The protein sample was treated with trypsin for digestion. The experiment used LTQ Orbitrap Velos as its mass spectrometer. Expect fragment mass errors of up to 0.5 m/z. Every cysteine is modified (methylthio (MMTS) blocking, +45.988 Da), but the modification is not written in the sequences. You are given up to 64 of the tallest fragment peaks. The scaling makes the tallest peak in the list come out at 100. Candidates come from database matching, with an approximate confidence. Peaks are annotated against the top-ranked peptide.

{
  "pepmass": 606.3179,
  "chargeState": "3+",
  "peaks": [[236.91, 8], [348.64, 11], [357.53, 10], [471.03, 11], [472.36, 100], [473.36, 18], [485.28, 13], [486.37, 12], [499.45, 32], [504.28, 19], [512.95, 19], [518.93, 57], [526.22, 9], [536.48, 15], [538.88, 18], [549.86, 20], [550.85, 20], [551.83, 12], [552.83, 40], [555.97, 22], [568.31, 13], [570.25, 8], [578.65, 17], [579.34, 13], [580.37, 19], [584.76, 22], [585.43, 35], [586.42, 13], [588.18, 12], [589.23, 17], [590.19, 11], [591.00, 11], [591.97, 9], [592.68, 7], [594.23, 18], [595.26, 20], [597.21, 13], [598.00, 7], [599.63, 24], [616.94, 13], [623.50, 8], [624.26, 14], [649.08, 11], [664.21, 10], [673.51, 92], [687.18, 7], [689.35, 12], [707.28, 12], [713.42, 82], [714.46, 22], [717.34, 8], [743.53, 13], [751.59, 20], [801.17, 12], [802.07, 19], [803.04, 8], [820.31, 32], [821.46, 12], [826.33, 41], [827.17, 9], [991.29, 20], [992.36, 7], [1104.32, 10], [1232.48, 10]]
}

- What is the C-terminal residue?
  Residue: arginine (R).

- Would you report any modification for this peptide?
  No, nothing to report.

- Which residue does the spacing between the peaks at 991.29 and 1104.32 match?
  The gap equals 113.03 and corresponds to leucine or isoleucine (L/I), which has a residue mass of 113.08.

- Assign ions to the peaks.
  * 236.91 = y4++
* 471.03 = y9++
* 472.36 = y4
* 473.36 = y4 13C
* 499.45 = y10++
* 552.83 = b11++
* 555.97 = y11++
* 568.31 = y5-NH3
* 585.43 = y5
* 586.42 = y5 13C
* 616.94 = b12++
* 649.08 = y12++
* 673.51 = b13++
* 707.28 = b6
* 713.42 = y6
* 714.46 = y6 13C
* 820.31 = b7
* 821.46 = b7 13C
* 826.33 = y7
* 827.17 = y7 13C
* 991.29 = b10
* 992.36 = b10 13C
* 1104.32 = b11
* 1232.48 = b12

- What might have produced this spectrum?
  SQMSSWLGGGIQLPSLR
Assignment confidence: high